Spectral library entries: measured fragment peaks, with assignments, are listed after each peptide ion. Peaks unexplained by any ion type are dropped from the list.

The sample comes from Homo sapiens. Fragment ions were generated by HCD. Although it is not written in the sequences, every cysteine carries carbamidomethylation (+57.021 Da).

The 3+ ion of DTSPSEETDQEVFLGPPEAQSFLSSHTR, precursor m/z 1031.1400
120.080 (309) = immonium F
127.086 (64) = GP-CO internal
155.082 (49) = GP internal
175.119 (50) = y1
199.071 (286) = b2-H2O
217.081 (67) = b2
276.168 (47) = y2
286.102 (163) = b3-H2O
381.174 (47) = GPPE internal
443.173 (66) = PSEE internal
500.255 (79) = y4
587.288 (167) = y5
659.249 (46) = PSEETD internal
680.336 (69) = y12^2+
700.368 (61) = y6
720.347 (57) = y13-NH3^2+
728.861 (999) = y13^2+
757.370 (504) = y14^2+
813.915 (82) = y15^2+
887.445 (53) = y16^2+
887.951 (84) = y16^2+ iso1
934.479 (79) = y8
1062.519 (75) = y9
1359.652 (165) = y12
1394.656 (84) = y25^2+
1456.712 (271) = y13
1513.721 (313) = y14
1773.878 (71) = y16
Probability: 99%

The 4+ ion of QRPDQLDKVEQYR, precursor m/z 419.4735
136.077 (87) = immonium Y
175.120 (188) = y1
213.089 (68) = PD internal
229.120 (53) = LD internal
240.123 (186) = b4-H2O^2+
244.131 (150) = DK internal
267.159 (53) = b2-H2O
268.143 (601) = b2-NH3
285.169 (86) = b2
313.158 (62) = b5^2+
321.158 (72) = y2-NH3
338.185 (246) = y2
341.148 (60) = PDQ internal
343.202 (69) = DKV internal
403.217 (76) = y6-NH3^2+
411.731 (292) = y6^2+
414.970 (317) = parent-H2O^4+
415.219 (182) = parent-NH3^4+
449.219 (103) = y3-NH3
460.239 (88) = y7-H2O^2+
460.733 (119) = y7-NH3^2+
466.245 (389) = y3
469.245 (466) = y7^2+
479.242 (78) = b4-H2O
480.224 (572) = b4-NH3
497.250 (471) = b4
516.274 (87) = y12^3+
525.787 (227) = y8^2+
577.277 (139) = y4-H2O
578.263 (123) = y4-NH3
580.814 (72) = y9-H2O^2+
581.304 (235) = y9-NH3^2+
595.289 (999) = y4
608.284 (341) = b5-NH3
625.309 (152) = b5
676.347 (59) = y5-H2O
677.337 (85) = y5-NH3
694.358 (967) = y5
721.373 (70) = b6-NH3
822.454 (139) = y6
836.397 (238) = b7-NH3
937.482 (153) = y7
Probability: 99%

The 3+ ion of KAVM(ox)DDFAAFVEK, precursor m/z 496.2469
102.055 (29) = immonium E
120.081 (999) = immonium F
129.103 (320) = y1-H2O
130.087 (155) = y1-NH3
147.113 (339) = y1
191.118 (86) = FA-CO internal
200.141 (32) = b2
219.114 (107) = FA internal
219.151 (41) = FV-CO internal
229.119 (36) = VE internal
231.063 (23) = DD internal
247.111 (25) = VM(ox) internal
247.144 (23) = FV internal
258.145 (165) = y2-H2O
276.156 (162) = y2
281.141 (21) = b5^2+
290.151 (120) = FAA internal
299.208 (52) = b3
318.183 (36) = AFV internal
338.653 (27) = b6^2+
375.227 (135) = y3
446.247 (41) = b4
522.296 (184) = y4
561.273 (102) = b5
593.332 (357) = y5
612.302 (45) = b6-CH4SO
658.284 (28) = b6-H2O
664.367 (280) = y6
676.296 (411) = b6
811.430 (97) = y7
823.360 (166) = b7
894.390 (44) = b8
Probability: 99%

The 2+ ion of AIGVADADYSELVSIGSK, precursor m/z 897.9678
129.102 (576) = y1-H2O
136.076 (401) = immonium Y
147.113 (125) = y1
157.097 (230) = GV internal
157.134 (733) = a2
171.113 (112) = IG internal
185.129 (643) = b2
187.071 (104) = AD internal
201.124 (101) = SI internal
223.108 (303) = YS-CO internal
228.134 (241) = GVA internal
234.145 (84) = y2
242.150 (999) = b3
251.103 (304) = YS internal
291.167 (389) = y3
313.224 (367) = a4
330.168 (90) = SEL internal
341.219 (156) = b4
343.162 (119) = GVAD internal
345.177 (122) = SIGS internal
380.146 (214) = YSE internal
404.251 (205) = y4
491.283 (669) = y5
703.437 (178) = y7
832.479 (101) = y8
919.513 (270) = y9
1082.572 (199) = y10
1197.598 (161) = y11
1268.640 (144) = y12
1383.670 (169) = y13
1454.709 (210) = y14
Probability: 99%